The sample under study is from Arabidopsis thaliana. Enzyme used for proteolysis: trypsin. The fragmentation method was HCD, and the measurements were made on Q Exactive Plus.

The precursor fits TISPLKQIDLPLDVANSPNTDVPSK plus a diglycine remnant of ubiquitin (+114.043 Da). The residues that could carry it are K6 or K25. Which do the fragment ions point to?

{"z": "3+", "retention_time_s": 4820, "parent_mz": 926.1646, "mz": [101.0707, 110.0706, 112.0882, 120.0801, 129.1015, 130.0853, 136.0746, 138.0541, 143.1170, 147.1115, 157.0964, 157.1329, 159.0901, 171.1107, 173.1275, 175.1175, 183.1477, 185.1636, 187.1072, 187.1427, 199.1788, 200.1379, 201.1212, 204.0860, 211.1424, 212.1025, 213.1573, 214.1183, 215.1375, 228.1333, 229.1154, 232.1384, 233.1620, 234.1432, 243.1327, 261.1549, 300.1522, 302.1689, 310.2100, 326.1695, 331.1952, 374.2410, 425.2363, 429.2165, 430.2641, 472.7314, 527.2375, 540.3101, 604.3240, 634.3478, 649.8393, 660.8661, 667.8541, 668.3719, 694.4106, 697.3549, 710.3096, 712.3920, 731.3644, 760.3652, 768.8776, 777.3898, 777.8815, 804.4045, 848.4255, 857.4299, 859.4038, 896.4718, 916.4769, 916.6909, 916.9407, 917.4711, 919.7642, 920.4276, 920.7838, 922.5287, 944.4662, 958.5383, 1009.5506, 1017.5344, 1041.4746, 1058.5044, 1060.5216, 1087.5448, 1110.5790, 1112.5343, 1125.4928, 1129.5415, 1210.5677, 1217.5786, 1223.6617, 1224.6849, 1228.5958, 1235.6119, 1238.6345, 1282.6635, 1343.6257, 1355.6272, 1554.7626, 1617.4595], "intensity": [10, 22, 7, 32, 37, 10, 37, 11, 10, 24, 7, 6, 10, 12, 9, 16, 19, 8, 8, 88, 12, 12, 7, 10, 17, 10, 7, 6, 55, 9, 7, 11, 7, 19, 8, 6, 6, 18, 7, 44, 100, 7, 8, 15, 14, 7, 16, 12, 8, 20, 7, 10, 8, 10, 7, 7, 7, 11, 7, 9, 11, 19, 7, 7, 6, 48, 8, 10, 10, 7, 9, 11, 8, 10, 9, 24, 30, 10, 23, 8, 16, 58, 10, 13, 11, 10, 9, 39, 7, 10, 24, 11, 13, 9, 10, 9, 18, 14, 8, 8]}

The modification is on K6: TISPLK(gg)QIDLPLDVANSPNTDVPSK. A fit to y3 at 331.1952, y8 at 857.4299 and y11 at 1129.5415 is obtained with K6 and not with K25.

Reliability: 99%
Annotated peaks: 147.11: y1 +K, 234.14: y2 +S, 331.20: y3 +P, 430.26: y4 +V, 857.43: y8, 429.22: y8 2+, 944.47: y9 +S, 472.73: y9 2+, 1058.50: y10 +N, 1129.54: y11 +A, 1228.60: y12 +V, 1343.63: y13 +D, 777.39: y15 2+ +PL, 215.14: b2 +TI, 302.17: b3 +S, 129.10: y1-H2O, 130.09: y1-NH3, 157.10: y3-H2O 2+, 1041.47: y10-NH3, 768.88: y15-NH3 2+, 187.14: a2, 143.12: int VA-CO, 171.11: int VA, 173.13: int IS-CO, 183.15: int PL-CO, 201.12: int IS, 211.14: int PL, 212.10: int PN, 229.12: int ID, 326.17: int DLP, 425.24: int PLDV, 540.31: int SPLK(gg), 101.07: imm(Q)